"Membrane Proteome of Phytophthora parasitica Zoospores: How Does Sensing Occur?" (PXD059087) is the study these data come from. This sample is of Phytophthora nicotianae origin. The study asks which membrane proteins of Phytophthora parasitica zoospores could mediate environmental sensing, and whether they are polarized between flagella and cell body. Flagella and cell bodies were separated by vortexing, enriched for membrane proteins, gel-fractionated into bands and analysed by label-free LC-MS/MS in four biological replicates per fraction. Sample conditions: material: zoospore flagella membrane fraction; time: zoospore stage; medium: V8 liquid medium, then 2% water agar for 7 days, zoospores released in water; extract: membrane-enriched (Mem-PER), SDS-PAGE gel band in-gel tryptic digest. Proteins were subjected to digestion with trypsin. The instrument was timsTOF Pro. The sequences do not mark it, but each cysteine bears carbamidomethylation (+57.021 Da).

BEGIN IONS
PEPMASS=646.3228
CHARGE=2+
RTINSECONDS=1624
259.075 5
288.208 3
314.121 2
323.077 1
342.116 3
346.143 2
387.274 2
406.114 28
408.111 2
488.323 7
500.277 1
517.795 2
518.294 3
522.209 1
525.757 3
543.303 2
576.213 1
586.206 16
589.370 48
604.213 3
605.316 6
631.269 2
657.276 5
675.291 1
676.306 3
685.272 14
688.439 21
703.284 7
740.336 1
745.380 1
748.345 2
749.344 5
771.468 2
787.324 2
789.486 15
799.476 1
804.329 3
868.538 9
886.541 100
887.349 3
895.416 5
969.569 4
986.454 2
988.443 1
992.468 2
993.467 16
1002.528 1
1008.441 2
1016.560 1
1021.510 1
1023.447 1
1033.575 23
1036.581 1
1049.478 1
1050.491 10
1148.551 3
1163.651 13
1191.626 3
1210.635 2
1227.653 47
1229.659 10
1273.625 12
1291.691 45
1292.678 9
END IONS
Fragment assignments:
m/z 288.208: y2
m/z 387.274: y3
m/z 488.323: y4
m/z 589.370: y5
m/z 688.439: y6
m/z 789.486: y7
m/z 886.541: y8
m/z 1033.575: y9
m/z 259.075: b2
m/z 406.114: b3
m/z 604.213: b5
m/z 703.284: b6
m/z 804.329: b7
m/z 771.468: y7-H2O
m/z 868.538: y8-H2O
m/z 1016.560: y9-NH3
m/z 342.116: b3-CH4SO
m/z 586.206: b5-H2O
m/z 685.272: b6-H2O
m/z 740.336: b7-CH4SO
m/z 675.291: a6
m/z 346.143: internal M[+15.9949]PT
m/z 500.277: internal PTVTT
Hits:
1) [-17.0265]-QM[+15.9949]M[+15.9949]PTVTTVIR: 99%
Modified residues: cyclisation to pyroglutamate on the N-terminus, oxidation on M2 and oxidation on M3
Formula: C54H94N14O18S2
Error: -0.1 ppm
Matched intensity: 57%
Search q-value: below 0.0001
Measured neutral mass: 1290.631 Da
Order not shown by the fragments: Q1-M2, I10-R11